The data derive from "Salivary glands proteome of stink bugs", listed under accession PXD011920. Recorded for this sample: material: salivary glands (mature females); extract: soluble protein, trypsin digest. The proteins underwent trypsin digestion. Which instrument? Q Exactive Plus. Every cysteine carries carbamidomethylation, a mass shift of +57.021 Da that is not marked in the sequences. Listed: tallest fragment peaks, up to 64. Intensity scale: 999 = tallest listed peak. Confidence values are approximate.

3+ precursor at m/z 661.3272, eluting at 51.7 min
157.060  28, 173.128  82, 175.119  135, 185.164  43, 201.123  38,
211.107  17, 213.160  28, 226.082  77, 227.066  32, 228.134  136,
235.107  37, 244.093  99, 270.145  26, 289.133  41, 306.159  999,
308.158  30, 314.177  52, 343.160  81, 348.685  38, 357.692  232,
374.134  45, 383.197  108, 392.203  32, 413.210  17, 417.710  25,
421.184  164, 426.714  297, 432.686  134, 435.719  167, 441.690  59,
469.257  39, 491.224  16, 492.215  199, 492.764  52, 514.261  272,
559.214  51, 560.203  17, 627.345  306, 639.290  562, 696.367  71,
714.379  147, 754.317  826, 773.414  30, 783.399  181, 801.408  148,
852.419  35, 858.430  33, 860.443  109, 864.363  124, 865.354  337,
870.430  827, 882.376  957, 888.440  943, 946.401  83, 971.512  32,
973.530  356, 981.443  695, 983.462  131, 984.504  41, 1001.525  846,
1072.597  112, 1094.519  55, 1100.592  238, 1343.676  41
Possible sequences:
  RLEDLSSSIVQDFADMR - high
PTMs: none
Elemental formula: C83H136N24O30S
Calculated monoisotopic mass: 1980.9575 Da
Intensity explained: 88%
Cleavages seen: 12 of 16
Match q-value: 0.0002
Measured neutral mass: 1980.960 Da
Ion assignments:
157.060  28 (n/a), 173.128  82 (int. LS-CO), 175.119  135 (y1), 185.164  43 (int. IV-CO), 201.123  38 (int. LS),
211.107  17 (n/a), 213.160  28 (int. IV), 226.082  77 (n/a), 227.066  32 (n/a), 228.134  136 (int. VQ),
235.107  37 (n/a), 244.093  99 (int. QD), 270.145  26 (n/a), 289.133  41 (y2-NH3), 306.159  999 (y2),
308.158  30 (n/a), 314.177  52 (b5²⁺), 343.160  81 (int. VQD), 348.685  38 (b6-H2O²⁺), 357.692  232 (b6²⁺),
374.134  45 (n/a), 383.197  108 (n/a), 392.203  32 (b7-H2O²⁺), 413.210  17 (n/a), 417.710  25 (n/a),
421.184  164 (y3), 426.714  297 (n/a), 432.686  134 (y7-H2O²⁺), 435.719  167 (b8-H2O²⁺), 441.690  59 (y7²⁺),
469.257  39 (n/a), 491.224  16 (y8²⁺), 492.215  199 (n/a), 492.764  52 (n/a), 514.261  272 (b4),
559.214  51 (n/a), 560.203  17 (n/a), 627.345  306 (b5), 639.290  562 (y5), 696.367  71 (b6-H2O),
714.379  147 (b6), 754.317  826 (y6), 773.414  30 (a7), 783.399  181 (b7-H2O), 801.408  148 (b7),
852.419  35 (n/a), 858.430  33 (n/a), 860.443  109 (a8), 864.363  124 (y7-H2O), 865.354  337 (y7-NH3),
870.430  827 (b8-H2O), 882.376  957 (y7), 888.440  943 (b8), 946.401  83 (n/a), 971.512  32 (n/a),
973.530  356 (a9), 981.443  695 (y8), 983.462  131 (n/a), 984.504  41 (b9-NH3), 1001.525  846 (b9),
1072.597  112 (a10), 1094.519  55 (y9), 1100.592  238 (b10), 1343.676  41 (b12)